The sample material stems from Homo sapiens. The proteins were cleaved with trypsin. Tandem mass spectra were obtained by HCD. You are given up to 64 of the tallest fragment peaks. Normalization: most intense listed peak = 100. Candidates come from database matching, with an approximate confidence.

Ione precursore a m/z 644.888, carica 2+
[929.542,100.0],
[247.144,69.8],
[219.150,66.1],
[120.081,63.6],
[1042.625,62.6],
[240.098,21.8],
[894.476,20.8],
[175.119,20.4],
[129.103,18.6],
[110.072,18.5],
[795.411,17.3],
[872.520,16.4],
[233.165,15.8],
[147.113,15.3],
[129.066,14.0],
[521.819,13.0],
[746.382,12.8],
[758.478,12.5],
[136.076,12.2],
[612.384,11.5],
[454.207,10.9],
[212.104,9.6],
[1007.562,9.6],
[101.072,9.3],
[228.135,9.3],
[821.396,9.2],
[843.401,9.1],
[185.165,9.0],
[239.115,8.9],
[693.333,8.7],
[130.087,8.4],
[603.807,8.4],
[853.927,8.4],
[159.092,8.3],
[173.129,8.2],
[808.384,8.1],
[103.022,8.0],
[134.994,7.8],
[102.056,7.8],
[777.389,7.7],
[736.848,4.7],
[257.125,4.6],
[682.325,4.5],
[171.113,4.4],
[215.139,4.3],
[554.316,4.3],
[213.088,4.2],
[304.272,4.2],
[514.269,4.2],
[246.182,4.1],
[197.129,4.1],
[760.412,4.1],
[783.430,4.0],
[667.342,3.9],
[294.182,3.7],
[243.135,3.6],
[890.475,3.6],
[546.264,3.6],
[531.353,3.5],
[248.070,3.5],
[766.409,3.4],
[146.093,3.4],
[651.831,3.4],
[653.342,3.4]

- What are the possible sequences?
  VFIGNLNTALVK [probable] or VFIGNLNTAIVK [unlikely]
I/L variants: identical fragment masses.

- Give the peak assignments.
  120.081 F immonium; 129.103 y1-H2O; 130.087 y1-NH3; 147.113 y1; 171.113 internal-IG; 219.150 a2; 228.135 internal-NL; 246.182 y2; 247.144 b2; 514.269 b5-NH3; 521.819 y10++; 531.353 y5; 758.478 y7; 872.520 y8; 929.542 y9; 1042.625 y10

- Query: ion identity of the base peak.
  The peak at m/z 929.542 belongs to y9, i.e. the last 9 residues (GNLNTALVK), charge 1+.

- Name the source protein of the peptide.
  RNA-binding protein Raly (RALY, Q9UKM9), residues 23 to 34 (not unique: other genes encoding it, 1).

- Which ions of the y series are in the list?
  y1, y2, y5, y7, y8, y9 and y10.